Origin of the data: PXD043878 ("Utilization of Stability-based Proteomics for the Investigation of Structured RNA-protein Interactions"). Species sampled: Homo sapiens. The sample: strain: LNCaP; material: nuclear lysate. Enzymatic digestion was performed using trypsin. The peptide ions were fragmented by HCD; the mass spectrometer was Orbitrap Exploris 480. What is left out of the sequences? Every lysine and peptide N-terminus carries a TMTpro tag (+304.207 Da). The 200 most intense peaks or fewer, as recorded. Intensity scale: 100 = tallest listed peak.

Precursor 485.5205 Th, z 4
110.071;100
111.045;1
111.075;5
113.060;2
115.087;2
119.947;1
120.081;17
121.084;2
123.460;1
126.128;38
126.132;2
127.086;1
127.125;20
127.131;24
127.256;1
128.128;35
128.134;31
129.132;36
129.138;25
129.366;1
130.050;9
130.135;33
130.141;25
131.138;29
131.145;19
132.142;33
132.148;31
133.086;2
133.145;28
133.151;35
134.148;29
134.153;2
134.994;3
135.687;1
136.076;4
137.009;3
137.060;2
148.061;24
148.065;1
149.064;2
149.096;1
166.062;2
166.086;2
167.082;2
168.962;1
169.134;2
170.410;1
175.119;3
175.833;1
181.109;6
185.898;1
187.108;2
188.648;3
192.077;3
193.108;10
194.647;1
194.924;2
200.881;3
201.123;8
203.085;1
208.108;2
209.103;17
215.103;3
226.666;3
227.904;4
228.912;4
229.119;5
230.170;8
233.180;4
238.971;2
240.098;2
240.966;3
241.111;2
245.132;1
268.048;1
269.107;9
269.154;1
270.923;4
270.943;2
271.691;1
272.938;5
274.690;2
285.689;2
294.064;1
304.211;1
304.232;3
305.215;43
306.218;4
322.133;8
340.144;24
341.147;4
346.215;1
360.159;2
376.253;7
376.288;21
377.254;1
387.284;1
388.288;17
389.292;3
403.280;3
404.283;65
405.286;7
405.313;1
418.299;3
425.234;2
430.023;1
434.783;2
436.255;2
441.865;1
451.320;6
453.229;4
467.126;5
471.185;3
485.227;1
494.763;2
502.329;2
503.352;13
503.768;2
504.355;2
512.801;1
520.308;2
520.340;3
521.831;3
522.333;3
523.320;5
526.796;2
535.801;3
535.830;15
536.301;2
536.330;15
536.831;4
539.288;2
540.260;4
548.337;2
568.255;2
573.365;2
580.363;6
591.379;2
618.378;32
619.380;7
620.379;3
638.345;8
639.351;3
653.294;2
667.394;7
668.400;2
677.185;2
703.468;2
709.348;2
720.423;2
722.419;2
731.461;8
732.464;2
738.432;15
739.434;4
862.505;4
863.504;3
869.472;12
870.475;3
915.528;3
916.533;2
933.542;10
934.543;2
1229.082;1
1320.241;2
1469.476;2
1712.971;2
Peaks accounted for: 148.061 y1 +E | 580.363 y2 +K | 667.394 y3 +S | 738.432 y4 +A | 869.472 y5 +M | 503.768 y6++ +H | 539.288 y7++ +A | 404.283 b1 +V | 503.352 b2 +V | 618.378 b3 +D | 731.461 b4 +L | 862.505 b5 +M | 933.542 b6 +A | 535.801 b7++ +H | 130.050 y1-H2O | 720.423 y4-H2O | 494.763 y6-H2O++ | 915.528 b6-H2O | 526.796 b7-H2O++ | 376.288 a1 | 703.468 a4 | 181.109 internal-AH-CO | 187.108 internal-VD-CO | 201.123 internal-DL-CO | 203.085 internal-MA | 209.103 internal-AH | 215.103 internal-VD | 229.119 internal-DL | 241.111 internal-HM-CO | 245.132 internal-LM | 269.107 internal-HM | 340.144 internal-MAH | 360.159 internal-DLM | 453.229 internal-LMAH | 471.185 internal-MAHM | 502.329 internal-SK-H2O | 520.340 internal-SK | 573.365 internal-ASK-H2O | 591.379 internal-ASK | 722.419 internal-MASK | 110.071 imm. H | 305.215 cleaved tag | 126.128 tag reporter | 126.132 tag reporter | 127.125 tag reporter | 127.131 tag reporter | 128.128 tag reporter | 128.134 tag reporter | 129.132 tag reporter | 129.138 tag reporter | 130.135 tag reporter | 130.141 tag reporter | 131.138 tag reporter | 131.145 tag reporter | 132.142 tag reporter | 132.148 tag reporter | 133.145 tag reporter | 133.151 tag reporter | 134.148 tag reporter | 134.153 tag reporter | 111.075 imm. H 13C | 149.064 y1 13C | 306.218 cleaved tag 13C | 341.147 internal-MAH 13C | 405.286 b1 13C | 504.355 b2 13C | 536.301 b7++ 13C | 619.380 b3 13C | 620.379 b3 13C2 | 668.400 y3 13C | 732.464 b4 13C | 739.434 y4 13C | 863.504 b5 13C | 870.475 y5 13C | 916.533 b6-H2O 13C | 934.543 b6 13C
Top hit: VVDLMAHMASKE, almost certain
Mods: only the fixed ones
Explained intensity: 78%
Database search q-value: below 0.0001
From protein: Glyceraldehyde-3-phosphate dehydrogenase (GAPDH, P04406)
Residues: 324-335